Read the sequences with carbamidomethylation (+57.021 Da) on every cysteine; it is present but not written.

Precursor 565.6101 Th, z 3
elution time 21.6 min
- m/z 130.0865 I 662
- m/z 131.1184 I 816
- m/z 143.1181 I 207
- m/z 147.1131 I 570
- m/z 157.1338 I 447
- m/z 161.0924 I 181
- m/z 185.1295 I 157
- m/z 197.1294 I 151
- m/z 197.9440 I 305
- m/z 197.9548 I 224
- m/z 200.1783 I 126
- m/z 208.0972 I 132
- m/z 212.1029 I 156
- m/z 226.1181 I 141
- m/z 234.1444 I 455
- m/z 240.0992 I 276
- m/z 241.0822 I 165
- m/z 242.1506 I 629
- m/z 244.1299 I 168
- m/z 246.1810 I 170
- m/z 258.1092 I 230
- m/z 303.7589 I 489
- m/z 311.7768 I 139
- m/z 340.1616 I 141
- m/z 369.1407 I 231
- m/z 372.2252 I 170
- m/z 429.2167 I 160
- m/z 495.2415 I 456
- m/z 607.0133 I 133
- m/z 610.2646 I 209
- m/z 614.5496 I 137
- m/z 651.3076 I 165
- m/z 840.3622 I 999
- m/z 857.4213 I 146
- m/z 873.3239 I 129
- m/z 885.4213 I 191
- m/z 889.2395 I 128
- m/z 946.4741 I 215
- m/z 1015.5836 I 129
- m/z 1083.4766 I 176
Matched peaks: 147.1131: y1 | 234.1444: y2 | 161.0924: y3 2+ | 495.2415: y5 | 610.2646: y6 | 840.3622: y8 | 1083.4766: y10 | 242.1506: b2 | 130.0865: y1-NH3
Likeliest peptide: LQEQLDKTEDSSSSK 99%
PTMs: none | Formula: C68H115N19O31 | Error: +4.6 ppm | Cleavages seen: 8 of 14 | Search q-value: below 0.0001 | Source protein: Ribosome-binding protein 1 (RRBP1, F7D6B3) | Protein positions: 1420-1434

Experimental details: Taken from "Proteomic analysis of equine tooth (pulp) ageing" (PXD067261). Sample species: Equus caballus. Label-free proteomics of horse cheek tooth dental pulp to characterise protein changes with ageing and dental disease. Teeth came from mature adult, old healthy and diseased (apical infection) horses, with old healthy teeth as age-matched controls for disease. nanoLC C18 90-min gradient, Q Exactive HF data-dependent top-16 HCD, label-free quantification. Conditions of this sample: material: dental pulp of cheek tooth; extract: guanidine hydrochloride extract. Protease for the digest: trypsin. Analysis was carried out on Q Exactive HF.